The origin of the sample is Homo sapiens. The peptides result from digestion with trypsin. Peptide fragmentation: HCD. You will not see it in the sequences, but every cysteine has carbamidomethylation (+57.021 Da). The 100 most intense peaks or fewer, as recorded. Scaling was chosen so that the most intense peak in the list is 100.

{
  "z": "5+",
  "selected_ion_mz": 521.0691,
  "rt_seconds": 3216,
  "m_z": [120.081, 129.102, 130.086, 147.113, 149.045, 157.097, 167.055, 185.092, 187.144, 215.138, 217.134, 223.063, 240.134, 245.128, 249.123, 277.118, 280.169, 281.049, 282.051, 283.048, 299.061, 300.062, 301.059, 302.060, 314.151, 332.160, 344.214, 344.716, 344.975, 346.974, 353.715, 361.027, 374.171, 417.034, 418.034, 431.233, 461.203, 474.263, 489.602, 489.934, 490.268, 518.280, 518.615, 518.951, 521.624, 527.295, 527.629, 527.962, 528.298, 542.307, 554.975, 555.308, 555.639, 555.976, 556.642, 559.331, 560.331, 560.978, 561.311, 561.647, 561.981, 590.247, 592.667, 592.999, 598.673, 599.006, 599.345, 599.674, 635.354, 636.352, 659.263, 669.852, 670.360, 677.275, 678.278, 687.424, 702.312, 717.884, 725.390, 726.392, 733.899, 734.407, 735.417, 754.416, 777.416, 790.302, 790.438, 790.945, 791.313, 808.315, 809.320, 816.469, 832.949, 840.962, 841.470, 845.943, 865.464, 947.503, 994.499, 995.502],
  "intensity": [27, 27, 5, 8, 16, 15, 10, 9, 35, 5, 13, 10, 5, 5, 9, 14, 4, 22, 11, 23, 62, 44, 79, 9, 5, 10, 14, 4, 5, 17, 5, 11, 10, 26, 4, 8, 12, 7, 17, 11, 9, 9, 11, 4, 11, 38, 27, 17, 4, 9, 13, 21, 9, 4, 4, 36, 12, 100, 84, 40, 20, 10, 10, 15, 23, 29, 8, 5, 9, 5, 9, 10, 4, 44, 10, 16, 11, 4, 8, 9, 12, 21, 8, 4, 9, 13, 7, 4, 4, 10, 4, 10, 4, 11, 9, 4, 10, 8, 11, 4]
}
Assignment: SPFETDMLTLTRYVMEKGRQAK [almost certain]
Modifications: none | Molecular formula: C113H185N31O35S2 | Calculated mass: 2600.3091 Da | Mass error: +0.0 ppm | Share of listed intensity explained: 60% | Residues the ladder does not order: S1-P2, T5-D6, T11-V14, G18-A21
Interpreted peaks:
* 120.08 = immonium F
* 129.10 = y1-18
* 130.09 = y1-17
* 147.11 = y1
* 157.10 = a2
* 185.09 = b2
* 187.14 = LT-28 internal
* 215.14 = LT internal
* 217.13 = PF-28 internal
* 245.13 = PF internal
* 249.12 = FE-28 internal
* 277.12 = FE internal
* 280.17 = y5(2+)
* 314.15 = b3-18
* 332.16 = b3
* 344.21 = y6(2+)
* 344.72 = y6(2+) M+1
* 374.17 = PFE internal
* 461.20 = b4
* 474.26 = y8(2+)
* 489.60 = y12(3+)
* 489.93 = y12(3+) M+1
* 490.27 = y12(3+) M+2
* 527.30 = y13(3+)
* 527.63 = y13(3+) M+1
* 527.96 = y13(3+) M+2
* 528.30 = y13(3+) M+3
* 542.31 = y5-17
* 559.33 = y5
* 560.33 = y5 M+1
* 560.98 = y14(3+)
* 561.31 = y14(3+) M+1
* 561.65 = y14(3+) M+2
* 561.98 = y14(3+) M+3
* 590.25 = PFETD internal
* 598.67 = y15(3+)
* 599.01 = y15(3+) M+1
* 599.35 = y15(3+) M+2
* 659.26 = b6-18
* 677.28 = b6
* 678.28 = b6 M+1
* 687.42 = y6
* 725.39 = y12-17(2+)
* 733.90 = y12(2+)
* 790.30 = b7-18
* 790.44 = y13(2+)
* 790.95 = y13(2+) M+1
* 808.32 = b7
* 809.32 = b7 M+1
* 816.47 = y7
* 840.96 = y14(2+)
* 841.47 = y14(2+) M+1
* 947.50 = y8